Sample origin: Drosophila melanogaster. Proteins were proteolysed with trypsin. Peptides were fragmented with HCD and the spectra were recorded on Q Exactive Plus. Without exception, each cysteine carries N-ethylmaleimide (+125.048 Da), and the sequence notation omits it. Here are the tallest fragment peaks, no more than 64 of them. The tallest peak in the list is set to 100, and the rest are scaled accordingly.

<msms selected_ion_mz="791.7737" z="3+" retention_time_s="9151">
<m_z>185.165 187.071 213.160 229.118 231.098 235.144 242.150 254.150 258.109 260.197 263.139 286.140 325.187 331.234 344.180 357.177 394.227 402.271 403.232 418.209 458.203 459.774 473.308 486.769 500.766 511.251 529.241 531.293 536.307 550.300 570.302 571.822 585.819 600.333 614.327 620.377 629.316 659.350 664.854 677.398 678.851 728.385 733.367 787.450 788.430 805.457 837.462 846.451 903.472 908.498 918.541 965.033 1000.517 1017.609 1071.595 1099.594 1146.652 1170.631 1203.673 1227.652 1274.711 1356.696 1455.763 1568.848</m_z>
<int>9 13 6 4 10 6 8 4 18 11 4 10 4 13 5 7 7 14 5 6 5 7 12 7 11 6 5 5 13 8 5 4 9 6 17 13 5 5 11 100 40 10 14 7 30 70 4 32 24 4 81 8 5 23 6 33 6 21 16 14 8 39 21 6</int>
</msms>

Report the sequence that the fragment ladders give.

Precursor record: m/z 791.7737 | charge 3+ | neutral mass 2372.299 Da.

In the y series, reading runs from the C-terminus and begins at water plus a proton (19.018):
y2 260.197: +241.179 = maybe K + L/I; order not shown
y3 331.234: +71.037 = A
y4 402.271: +71.037 = A
y5 473.308: +71.037 = A
y6 620.377: +147.069 = F
y7 677.398: +57.021 = G
y8 805.457: +128.059 = Q
y9 918.541: +113.084 = L/I
y10 1017.609: +99.068 = V
y11 1146.652: +129.043 = E
y12 1203.673: +57.021 = G
y13 1274.711: +71.038 = A
Step from the final y ion to the whole peptide (MH+): 1098.60 = a stretch of undetermined residues

b-ion ladder, read starting at the N-terminus, from a single proton (1.007):
b2 263.139: +262.132 = maybe V + Y; order not shown
b ion 570.302: +307.163 = a stretch of undetermined residues
b ion 733.367: +163.065 = Y
b ion 846.451: +113.084 = L/I
b ion 903.472: +57.021 = G
b ion 1000.517: +97.045 = P
b ion 1099.594: +99.077 = V
b ion 1170.631: +71.037 = A
b ion 1227.652: +57.021 = G
b ion 1356.696: +129.044 = E
b ion 1455.763: +99.067 = V
b ion 1568.848: +113.085 = L/I

The steps fix (262.132 Da)(307.163 Da)YLGPVAGEVLQGFAAA(241.179 Da), where a mass stands for residues that they leave open. Any L could be I.

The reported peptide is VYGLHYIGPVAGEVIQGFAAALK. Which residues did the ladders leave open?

Gap 262.132 -> VY (262.132)
Gap 307.163 -> GLH (307.164)
Gap 241.179 -> LK (241.179)
Whole peptide: calculated 2372.289 Da, measured 2372.299.

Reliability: 0.99
Fragment matches: y7+ = 677.398, y9+ = 918.541, y8+ = 805.457, b13++ = 678.851, b13+ = 1356.696, b10+ = 1099.594, b7+ = 846.451, y8-NH3+ = 788.430, b8+ = 903.472, y10+ = 1017.609, b14+ = 1455.763, b11+ = 1170.631, int AGE = 258.109, b12++ = 614.327, y12+ = 1203.673, y4+ = 402.271, b12+ = 1227.652, b6+ = 733.367, y3+ = 331.234, int GE = 187.071, y6+ = 620.377, y5+ = 473.308, y2+ = 260.197, b9++ = 500.766, b14++ = 728.385, int GEV = 286.140, int VI-CO = 185.165, b11++ = 585.819, int IQ = 242.150, b10++ = 550.300, y13+ = 1274.711, y9++ = 459.774, int VAGE = 357.177, a10+ = 1071.595, a2+ = 235.144, int VI = 213.160, b15+ = 1568.848, y11+ = 1146.652, b5+ = 570.302, b9+ = 1000.517, y8++ = 403.232, b2+ = 263.139, int GPV = 254.150, int GPVA = 325.187, int EV = 229.118